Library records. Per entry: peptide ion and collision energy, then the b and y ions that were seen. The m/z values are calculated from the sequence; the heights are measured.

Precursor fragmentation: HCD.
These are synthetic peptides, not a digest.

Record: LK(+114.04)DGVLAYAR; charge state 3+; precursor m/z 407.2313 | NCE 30
175.119 24 y1
205.113 2 y3++
240.632 2 y4++
246.156 20 y2
356.229 7 b2
409.219 64 y3
471.256 2 b3
480.257 100 y4
528.278 10 b4
593.341 28 y5
627.346 37 b5
740.430 8 b6
864.457 2 y8

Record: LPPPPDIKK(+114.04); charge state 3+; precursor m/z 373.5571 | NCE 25
211.144 31 b2
251.671 2 y3++
261.156 5 y1
308.197 10 b3
357.711 14 y5++
389.251 24 y2
405.250 18 b4
406.237 97 y6++
454.764 100 y7++
502.335 13 y3
503.290 27 y8++
617.362 15 y4
714.414 44 y5
811.467 33 y6
908.520 3 y7

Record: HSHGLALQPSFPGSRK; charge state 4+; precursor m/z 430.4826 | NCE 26
147.113 1 y1
181.582 1 b3++
210.093 2 b4++
266.635 6 b5++
272.664 50 y5++
282.152 4 b8+++
292.496 1 y8+++
302.154 16 b6++
343.514 4 b10+++
346.198 5 y6++
358.696 21 b7++
390.246 1 y3
419.179 4 b4
422.725 83 b8++
438.240 15 y8++
447.267 15 y4
471.251 3 b9++
514.767 8 b10++
532.263 6 b5
544.320 100 y5
594.330 2 y11++
603.300 14 b6
691.389 14 y6
716.384 15 b7
778.421 4 y7
844.442 16 b8
875.473 6 y8

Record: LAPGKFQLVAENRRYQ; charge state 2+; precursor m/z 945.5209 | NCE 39
147.076 14 y1
185.128 21 b2
282.181 3 b3
310.140 10 y2
466.241 43 y3
574.812 8 y9++
614.366 13 b6
622.342 19 y4
638.841 7 y10++
712.376 14 y11++
736.385 30 y5
742.425 16 b7
776.423 7 y12++
853.460 100 y14++
865.427 6 y6
888.979 19 y15++
936.465 19 y7
1035.533 19 y8
1148.617 18 y9
1276.676 15 y10
1423.744 17 y11
1608.860 6 y13
1705.913 4 y14